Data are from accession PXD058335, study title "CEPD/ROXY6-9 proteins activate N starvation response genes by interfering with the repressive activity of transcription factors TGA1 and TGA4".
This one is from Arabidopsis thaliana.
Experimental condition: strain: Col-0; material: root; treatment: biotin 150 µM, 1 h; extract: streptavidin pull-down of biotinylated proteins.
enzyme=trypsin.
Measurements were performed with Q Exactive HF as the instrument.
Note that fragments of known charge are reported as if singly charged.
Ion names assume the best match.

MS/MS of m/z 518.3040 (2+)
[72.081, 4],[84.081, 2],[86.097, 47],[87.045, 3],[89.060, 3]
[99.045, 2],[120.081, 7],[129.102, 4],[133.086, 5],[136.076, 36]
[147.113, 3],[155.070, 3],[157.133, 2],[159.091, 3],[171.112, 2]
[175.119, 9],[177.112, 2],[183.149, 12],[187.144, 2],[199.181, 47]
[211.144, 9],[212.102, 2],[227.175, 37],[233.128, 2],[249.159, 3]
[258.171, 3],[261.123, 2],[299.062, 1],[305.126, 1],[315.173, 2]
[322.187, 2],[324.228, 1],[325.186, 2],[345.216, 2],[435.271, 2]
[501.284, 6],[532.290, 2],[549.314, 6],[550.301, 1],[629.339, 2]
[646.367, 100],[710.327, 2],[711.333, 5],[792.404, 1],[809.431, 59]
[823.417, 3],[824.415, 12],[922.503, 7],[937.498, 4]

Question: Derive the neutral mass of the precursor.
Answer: 1034.593 Da, from (m/z − 1.00728) × 2.

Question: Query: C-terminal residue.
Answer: Arginine, written R.

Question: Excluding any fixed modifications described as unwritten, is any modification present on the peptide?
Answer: No, there is none to report.

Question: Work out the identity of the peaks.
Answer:
y1	175.119
y2	322.187
y3	435.271
y4	549.314
y5	646.367
y6	809.431
b2	227.175
y4-NH3	532.290
y5-NH3	629.339
y5-NH3^2+	315.173
y6-NH3	792.404
a2	199.181
internal PN	212.102
internal YP-CO	233.128
internal YP	261.123
internal PNL	325.186
imm(L/I)	86.097
imm(F)	120.081
imm(Y)	136.076

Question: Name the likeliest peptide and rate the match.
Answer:
1) LLYPNLFR	almost certain, 99%

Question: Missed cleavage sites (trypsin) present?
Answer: There are none.

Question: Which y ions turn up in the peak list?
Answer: y1, y2, y3, y4, y5 and y6.

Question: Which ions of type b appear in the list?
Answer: b2.